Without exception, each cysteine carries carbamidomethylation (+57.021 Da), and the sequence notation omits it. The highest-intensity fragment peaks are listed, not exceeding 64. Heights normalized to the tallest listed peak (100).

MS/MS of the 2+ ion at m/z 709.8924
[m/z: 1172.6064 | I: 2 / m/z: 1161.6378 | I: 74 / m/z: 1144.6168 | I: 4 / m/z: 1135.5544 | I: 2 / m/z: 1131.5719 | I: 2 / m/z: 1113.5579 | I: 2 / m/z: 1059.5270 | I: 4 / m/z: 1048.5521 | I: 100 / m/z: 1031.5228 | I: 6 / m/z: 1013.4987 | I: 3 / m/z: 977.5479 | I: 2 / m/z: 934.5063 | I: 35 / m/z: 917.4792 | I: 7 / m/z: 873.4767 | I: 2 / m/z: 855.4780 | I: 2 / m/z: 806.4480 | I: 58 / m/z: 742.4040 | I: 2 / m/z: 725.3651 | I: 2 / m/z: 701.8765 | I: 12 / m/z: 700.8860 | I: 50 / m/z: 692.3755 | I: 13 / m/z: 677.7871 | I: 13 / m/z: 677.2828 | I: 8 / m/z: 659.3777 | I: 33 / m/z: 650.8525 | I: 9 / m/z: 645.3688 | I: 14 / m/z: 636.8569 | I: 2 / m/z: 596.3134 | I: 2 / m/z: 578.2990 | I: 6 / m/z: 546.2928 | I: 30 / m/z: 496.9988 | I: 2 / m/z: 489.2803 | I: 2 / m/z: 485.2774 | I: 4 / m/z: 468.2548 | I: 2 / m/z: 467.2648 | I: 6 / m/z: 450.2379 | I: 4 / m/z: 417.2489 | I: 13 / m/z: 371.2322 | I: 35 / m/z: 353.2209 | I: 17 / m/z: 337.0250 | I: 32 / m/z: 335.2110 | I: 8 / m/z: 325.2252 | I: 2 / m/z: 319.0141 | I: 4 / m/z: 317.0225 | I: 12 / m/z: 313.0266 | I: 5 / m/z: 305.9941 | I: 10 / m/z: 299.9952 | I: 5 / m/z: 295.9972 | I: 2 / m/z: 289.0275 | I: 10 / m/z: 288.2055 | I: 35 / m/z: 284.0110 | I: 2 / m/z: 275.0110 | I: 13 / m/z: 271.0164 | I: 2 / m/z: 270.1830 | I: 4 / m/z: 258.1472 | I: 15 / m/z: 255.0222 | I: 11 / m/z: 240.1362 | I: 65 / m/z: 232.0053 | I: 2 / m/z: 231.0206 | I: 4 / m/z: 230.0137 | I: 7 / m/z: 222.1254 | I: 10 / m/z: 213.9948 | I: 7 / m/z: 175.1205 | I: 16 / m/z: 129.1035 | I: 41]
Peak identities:
mz,ion
175.12,y1
288.21,y2
417.25,y3
546.29,y4
659.38,y5
806.45,y6
934.51,y7
1048.55,y8
1161.64,y9
645.37,y10^2
258.15,b2
371.23,b3
485.28,b4
1131.57,b9
917.48,y7-NH3
1031.52,y8-NH3
1144.62,y9-NH3
636.86,y10-NH3^2
240.14,b2-H2O
353.22,b3-H2O
467.26,b4-H2O
596.31,b5-NH3
855.48,b7-H2O
1113.56,b9-H2O
700.89,parent-H2O^2
Rank 1: EKINQFIEEIR
Confidence: 0.99
Source protein: Intraflagellar transport protein 74 homolog (IFT74, Q96LB3) | Precursor neutral mass: 1417.770 Da | Order taken from the database: none

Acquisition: Sampled organism(s): Homo sapiens. The protein sample was treated with trypsin for digestion. Precursors were fragmented using HCD.